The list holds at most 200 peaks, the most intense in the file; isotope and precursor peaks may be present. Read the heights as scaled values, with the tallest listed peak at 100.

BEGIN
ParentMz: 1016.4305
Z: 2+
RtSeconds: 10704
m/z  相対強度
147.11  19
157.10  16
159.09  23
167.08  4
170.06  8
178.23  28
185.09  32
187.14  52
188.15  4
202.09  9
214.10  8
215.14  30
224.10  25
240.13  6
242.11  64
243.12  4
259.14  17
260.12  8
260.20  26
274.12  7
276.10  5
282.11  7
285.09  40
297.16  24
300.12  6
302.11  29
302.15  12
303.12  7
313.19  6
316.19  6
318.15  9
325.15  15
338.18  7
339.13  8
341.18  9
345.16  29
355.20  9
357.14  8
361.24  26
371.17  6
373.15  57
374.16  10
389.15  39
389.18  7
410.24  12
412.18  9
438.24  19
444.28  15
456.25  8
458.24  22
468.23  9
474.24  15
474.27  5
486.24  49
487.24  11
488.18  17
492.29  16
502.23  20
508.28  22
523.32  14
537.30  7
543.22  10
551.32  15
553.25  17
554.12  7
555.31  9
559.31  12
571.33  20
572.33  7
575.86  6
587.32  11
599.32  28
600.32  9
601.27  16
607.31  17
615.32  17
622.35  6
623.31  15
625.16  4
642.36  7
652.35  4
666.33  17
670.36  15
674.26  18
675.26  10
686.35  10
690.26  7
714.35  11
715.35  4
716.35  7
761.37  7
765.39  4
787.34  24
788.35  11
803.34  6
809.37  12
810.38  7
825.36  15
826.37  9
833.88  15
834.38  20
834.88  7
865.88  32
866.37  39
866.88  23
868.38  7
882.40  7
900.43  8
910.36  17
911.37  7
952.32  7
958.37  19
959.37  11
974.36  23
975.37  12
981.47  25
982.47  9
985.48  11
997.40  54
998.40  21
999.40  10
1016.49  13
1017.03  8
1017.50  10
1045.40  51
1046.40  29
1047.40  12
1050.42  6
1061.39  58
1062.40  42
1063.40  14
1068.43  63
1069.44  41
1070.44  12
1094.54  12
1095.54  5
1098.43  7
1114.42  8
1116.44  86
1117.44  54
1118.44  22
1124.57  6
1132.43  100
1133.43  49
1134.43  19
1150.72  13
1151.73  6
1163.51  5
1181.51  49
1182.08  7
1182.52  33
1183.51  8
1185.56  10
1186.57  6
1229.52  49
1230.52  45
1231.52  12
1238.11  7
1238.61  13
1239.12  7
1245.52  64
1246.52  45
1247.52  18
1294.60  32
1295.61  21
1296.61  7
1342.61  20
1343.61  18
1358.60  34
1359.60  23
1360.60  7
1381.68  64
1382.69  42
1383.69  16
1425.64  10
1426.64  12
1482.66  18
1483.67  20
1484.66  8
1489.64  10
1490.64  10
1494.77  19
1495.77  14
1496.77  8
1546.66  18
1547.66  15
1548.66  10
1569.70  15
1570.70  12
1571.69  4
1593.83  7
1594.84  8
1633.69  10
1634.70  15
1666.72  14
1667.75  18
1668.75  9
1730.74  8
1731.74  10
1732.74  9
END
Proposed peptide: WDPSGMLLASC(+45.99)SDDM(+15.99)TLK (firm)
Theoretical neutral mass: 2030.8458 Da; Mass error: +0.3 ppm; Share of listed intensity explained: 52%; Backbone bonds with an ion: 15 of 17; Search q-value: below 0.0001; Protein: F-box-like/WD repeat-containing protein TBL1X (Tbl1x, Q9QXE7); Protein positions: 370-387; Species: Mus musculus; Measured neutral mass: 2030.846 Da; Residues the ladder does not order: W1-D2, S12-D13
Peak labels:
147.11: y1
159.09: imm. W
224.10: internal PSG-18
242.11: internal PSG
243.12: internal PSG+i
260.20: y2
274.12: a2
276.10: internal SGM
282.11: internal DPS-18
300.12: internal DPS
302.11: b2
302.15: internal GML
303.12: b2+i
357.14: internal DPSG
361.24: y3
371.17: a3
373.15: internal PSGM
374.16: internal PSGM+i
389.18: internal SGML
444.28: y4-64
486.24: internal PSGML
487.24: internal PSGML+i
508.28: y4
543.22: b5
559.31: y5-64
599.32: internal PSGMLL
600.32: internal PSGMLL+i
623.31: y5
674.26: b6
675.26: b6+i
761.37: y7-64
787.34: b7
788.35: b7+i
825.36: y7
826.37: y7+i
833.88: y16-64(2+)
834.38: y16-64(2+)+i
834.88: y16-64(2+)+2i
865.88: y16(2+)
866.37: y16(2+)+i
866.88: y16(2+)+2i
900.43: b8
910.36: y8-64
911.37: y8-64+i
974.36: y8
975.37: y8+i
997.40: y9-64
998.40: y9-64+i
999.40: y9-64+2i
1061.39: y9
1062.40: y9+i
1063.40: y9+2i
1068.43: y10-64
1069.44: y10-64+i
1070.44: y10-64+2i
1114.42: y10-18
1132.43: y10
1133.43: y10+i
1134.43: y10+2i
1181.51: y11-64
1182.52: y11-64+i
1183.51: y11-64+2i
1245.52: y11
1246.52: y11+i
1247.52: y11+2i
1294.60: y12-64
1295.61: y12-64+i
1296.61: y12-64+2i
1358.60: y12
1359.60: y12+i
1360.60: y12+2i
1425.64: y13-64
1426.64: y13-64+i
1482.66: y14-64
1483.67: y14-64+i
1484.66: y14-64+2i
1489.64: y13
1490.64: y13+i
1546.66: y14
1547.66: y14+i
1548.66: y14+2i
1569.70: y15-64
1570.70: y15-64+i
1571.69: y15-64+2i
1633.69: y15
1634.70: y15+i
1730.74: y16
1731.74: y16+i
1732.74: y16+2i
Probable co-eluting peptide: TLTGTVIDSGDGVTHVIPVAEGYVIGSC(+45.99)IK, 3+, precursor 1016.52. Ions: b2 215.14, b3 316.19, y5 553.25, y6 666.33, y7 765.39, y9 985.48, y11 1185.56, y13 1381.68, y14 1494.77, y15 1593.83

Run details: Organism: Mus musculus. Sample details: strain: TSGFP trophoblast stem cell line; material: trophoblast stem cells; genotype: Tbl1x-3xFlag overexpression; treatment: PD0325901; dose: 3 µM; extract: anti-FLAG co-immunoprecipitation of nuclear extract, on-bead digest; method: Orbitrap Fusion Lumos. Digestion of the proteins employed trypsin. The spectra were recorded with HCD fragmentation.